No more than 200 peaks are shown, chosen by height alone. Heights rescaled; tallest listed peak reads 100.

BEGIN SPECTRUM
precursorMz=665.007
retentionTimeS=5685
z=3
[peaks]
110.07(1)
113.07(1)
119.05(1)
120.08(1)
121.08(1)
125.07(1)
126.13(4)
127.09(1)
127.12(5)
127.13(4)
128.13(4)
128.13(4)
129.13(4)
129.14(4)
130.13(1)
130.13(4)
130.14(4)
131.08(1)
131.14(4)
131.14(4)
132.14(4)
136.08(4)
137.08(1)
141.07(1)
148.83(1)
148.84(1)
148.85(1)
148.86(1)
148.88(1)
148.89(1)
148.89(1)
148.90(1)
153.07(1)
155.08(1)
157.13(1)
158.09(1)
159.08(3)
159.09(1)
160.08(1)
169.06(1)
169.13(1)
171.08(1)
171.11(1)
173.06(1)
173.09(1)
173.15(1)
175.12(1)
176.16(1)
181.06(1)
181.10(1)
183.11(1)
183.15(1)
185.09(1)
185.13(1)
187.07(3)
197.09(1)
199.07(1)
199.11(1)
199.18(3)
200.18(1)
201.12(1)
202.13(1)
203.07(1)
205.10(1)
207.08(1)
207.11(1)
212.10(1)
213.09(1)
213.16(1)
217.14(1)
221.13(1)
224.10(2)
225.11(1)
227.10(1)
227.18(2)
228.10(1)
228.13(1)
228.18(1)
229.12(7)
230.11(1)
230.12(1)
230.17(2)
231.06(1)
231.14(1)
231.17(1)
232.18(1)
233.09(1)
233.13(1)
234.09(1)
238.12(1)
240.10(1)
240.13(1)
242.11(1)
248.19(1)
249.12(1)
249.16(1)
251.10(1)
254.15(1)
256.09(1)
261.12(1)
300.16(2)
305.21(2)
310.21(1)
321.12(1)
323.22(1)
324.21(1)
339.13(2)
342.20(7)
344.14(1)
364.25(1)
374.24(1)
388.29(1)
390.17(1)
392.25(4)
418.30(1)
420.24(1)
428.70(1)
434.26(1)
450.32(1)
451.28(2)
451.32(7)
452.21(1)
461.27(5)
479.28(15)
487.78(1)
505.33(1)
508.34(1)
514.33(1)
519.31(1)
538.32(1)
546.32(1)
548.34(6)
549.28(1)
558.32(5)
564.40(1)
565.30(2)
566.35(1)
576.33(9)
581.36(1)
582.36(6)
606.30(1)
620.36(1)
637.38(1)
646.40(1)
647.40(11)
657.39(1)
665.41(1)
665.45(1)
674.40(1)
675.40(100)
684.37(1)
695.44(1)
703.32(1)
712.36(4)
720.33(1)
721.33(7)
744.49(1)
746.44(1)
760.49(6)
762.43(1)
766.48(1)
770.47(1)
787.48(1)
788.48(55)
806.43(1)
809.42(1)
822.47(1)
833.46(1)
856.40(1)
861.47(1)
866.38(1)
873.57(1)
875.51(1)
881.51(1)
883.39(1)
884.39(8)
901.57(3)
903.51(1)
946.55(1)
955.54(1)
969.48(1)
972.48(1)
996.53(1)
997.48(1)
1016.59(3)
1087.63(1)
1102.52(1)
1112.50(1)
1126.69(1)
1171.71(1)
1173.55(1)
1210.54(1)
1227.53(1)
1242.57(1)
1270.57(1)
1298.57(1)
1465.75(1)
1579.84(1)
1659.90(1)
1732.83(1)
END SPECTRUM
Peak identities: y1 +K[+304.2071] at 451.32; y2 +M at 582.36; y3 +L at 695.44; y4 +A at 766.48; y5 +D at 881.51; y6 +D at 996.53; b1 +[+304.2071]-D at 420.24; b2 +E at 549.28; b3 +G at 606.30; b4 +N[+0.9840] at 721.33; b5 +Y at 884.39; b6 +L at 997.48; b7 +D at 1112.50; b8 +D at 1227.53; b9 +A at 1298.57; b4-H2O at 703.32; b5-H2O at 866.38; a1 at 392.25; a5 at 856.40; a6 at 969.48; a9 at 1270.57; imm. Y at 136.08; intact tag at 305.21; tag reporter at 126.13; tag reporter at 127.12; tag reporter at 127.13; tag reporter at 128.13; tag reporter at 128.13; tag reporter at 129.13; tag reporter at 129.14; tag reporter at 130.13; tag reporter at 130.13; tag reporter at 130.14; tag reporter at 131.14; tag reporter at 131.14; tag reporter at 132.14; imm. Y M+1 at 137.08
Assignment: [+304.2071]-DEGN[+0.9840]YLDDALMK[+304.2071] (90%)
Modifications: a TMTpro tag on the N-terminus, deamidation on N4 and a TMTpro tag on K12; Molecular formula: C74[13C]14H139N15[15N]4O30S; Protein match: Annexin A4 (Anxa4, P97429); Organism: Mus musculus; Stretches of unproven order: none

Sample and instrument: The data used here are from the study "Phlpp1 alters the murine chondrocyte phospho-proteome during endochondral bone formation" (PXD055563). Sample origin: Mus musculus. The sample: material: chondrocytes; extract: total protein (unenriched); fraction: 01. Proteolysis: trypsin. Spectra from Orbitrap Fusion Lumos.